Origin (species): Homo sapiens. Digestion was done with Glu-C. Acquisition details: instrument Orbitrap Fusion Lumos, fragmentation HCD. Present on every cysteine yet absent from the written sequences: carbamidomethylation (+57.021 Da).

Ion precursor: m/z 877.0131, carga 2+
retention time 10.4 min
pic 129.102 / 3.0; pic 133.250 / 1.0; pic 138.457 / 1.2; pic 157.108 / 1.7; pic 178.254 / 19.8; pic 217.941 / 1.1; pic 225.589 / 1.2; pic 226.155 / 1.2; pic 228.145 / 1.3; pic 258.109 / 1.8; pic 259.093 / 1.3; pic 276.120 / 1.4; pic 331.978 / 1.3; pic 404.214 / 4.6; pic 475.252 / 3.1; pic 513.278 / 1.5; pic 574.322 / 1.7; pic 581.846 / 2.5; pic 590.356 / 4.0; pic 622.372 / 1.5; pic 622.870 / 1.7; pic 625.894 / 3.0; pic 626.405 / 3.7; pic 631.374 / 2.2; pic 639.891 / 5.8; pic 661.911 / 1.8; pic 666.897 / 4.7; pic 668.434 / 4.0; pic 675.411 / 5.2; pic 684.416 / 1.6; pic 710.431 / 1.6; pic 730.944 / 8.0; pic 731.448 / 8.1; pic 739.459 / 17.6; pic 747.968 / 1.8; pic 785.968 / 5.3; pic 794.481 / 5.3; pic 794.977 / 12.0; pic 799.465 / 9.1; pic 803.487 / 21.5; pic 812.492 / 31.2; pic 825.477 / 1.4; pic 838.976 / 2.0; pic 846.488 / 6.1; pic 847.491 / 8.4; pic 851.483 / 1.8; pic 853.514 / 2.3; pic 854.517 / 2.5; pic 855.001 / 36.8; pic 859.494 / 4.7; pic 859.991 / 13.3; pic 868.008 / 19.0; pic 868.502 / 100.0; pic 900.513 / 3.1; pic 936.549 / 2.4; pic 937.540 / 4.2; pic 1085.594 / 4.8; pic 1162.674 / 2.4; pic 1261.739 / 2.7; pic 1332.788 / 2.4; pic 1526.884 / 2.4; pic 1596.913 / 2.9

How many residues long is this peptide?
16 residues in total.

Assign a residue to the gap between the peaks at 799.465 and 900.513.
A gap of 101.048 fits threonine (T), residue mass 101.048.

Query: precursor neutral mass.
In daltons, 1752.012, from (m/z − 1.00728) × 2.

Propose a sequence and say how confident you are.
RAGKVRGQTPKVAKQE
Confidence: 99%

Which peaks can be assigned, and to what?
226.155 (int(PK)) | 228.145 (b2) | 258.109 (y2-H2O) | 259.093 (y2-NH3) | 276.120 (y2) | 404.214 (y3) | 475.252 (y4) | 574.322 (y5) | 581.846 (b11-NH3++) | 590.356 (b11++) | 631.374 (b12-NH3++) | 639.891 (b12++) | 666.897 (b13-NH3++) | 668.434 (b6) | 675.411 (b13++) | 730.944 (b14-NH3++) | 731.448 (b14-NH3++ 13C) | 739.459 (b14++) | 794.481 (b15-H2O++) | 794.977 (b15-NH3++) | 799.465 (y7) | 803.487 (b15++) | 853.514 (b8) | 854.517 (b8 13C) | 868.008 (precursor-H2O++) | 868.502 (precursor-NH3++) | 900.513 (y8) | 936.549 (b9-H2O) | 937.540 (b9-NH3) | 1085.594 (y10) | 1162.674 (b11-NH3) | 1261.739 (b12-NH3) | 1332.788 (b13-NH3) | 1596.913 (y15)

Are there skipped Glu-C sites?
No missed sites.